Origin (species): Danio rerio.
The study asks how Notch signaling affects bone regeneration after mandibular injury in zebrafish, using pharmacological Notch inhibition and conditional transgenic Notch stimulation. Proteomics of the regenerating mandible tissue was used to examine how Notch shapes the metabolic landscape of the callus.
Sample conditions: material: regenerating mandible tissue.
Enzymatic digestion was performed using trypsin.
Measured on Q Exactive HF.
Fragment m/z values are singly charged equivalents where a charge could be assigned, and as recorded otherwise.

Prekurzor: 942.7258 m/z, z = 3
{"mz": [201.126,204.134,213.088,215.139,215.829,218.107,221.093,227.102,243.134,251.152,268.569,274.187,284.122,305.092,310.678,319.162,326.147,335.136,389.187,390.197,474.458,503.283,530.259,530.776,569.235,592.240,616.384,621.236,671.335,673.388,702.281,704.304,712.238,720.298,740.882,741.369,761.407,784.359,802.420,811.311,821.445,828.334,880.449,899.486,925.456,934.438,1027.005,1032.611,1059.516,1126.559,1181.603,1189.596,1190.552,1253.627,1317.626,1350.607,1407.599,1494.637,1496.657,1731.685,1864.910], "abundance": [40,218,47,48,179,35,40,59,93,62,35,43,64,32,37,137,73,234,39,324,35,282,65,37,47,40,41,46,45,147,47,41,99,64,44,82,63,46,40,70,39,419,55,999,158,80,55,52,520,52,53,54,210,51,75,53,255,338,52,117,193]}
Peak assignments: y2 204.134 | int. DP 213.088 | int. PE 227.102 | int. PEG 284.122 | int. SGC(+57.02) 305.092 | y3 319.162 | int. PNN 326.147 | y4 390.197 | y5 503.283 | y10++ 530.259 | b5 569.235 | y7 673.388 | y13++ 704.304 | b6-NH3 712.238 | y8 802.420 | b7-NH3 811.311 | b7 828.334 | y9 899.486 | y10 1059.516 | y11 1190.552 | y12 1350.607 | y13 1407.599 | y14 1494.637
Candidates:
* QDPNNC(+57.02)VSTGC(+57.02)VSGC(+57.02)MC(+57.02)PEGLLADGK	0.99
PTMs: carbamidomethylation on C6, carbamidomethylation on C11, carbamidomethylation on C15 and carbamidomethylation on C17
Theoretical neutral mass: 2825.1547 Da
Precursor mass error: +0.3 ppm
Intensity explained: 64%
Backbone bonds with an ion: 14 of 25
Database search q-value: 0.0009
Protein: Mucin 5.1, oligomeric mucus/gel-forming (muc5.1, X1WBL9)
Protein positions: 804-829
Protein's organism: Danio rerio
Residues the ladder does not order: Q1-N5, C6-V7, S8-V12, G20-L21, G25-K26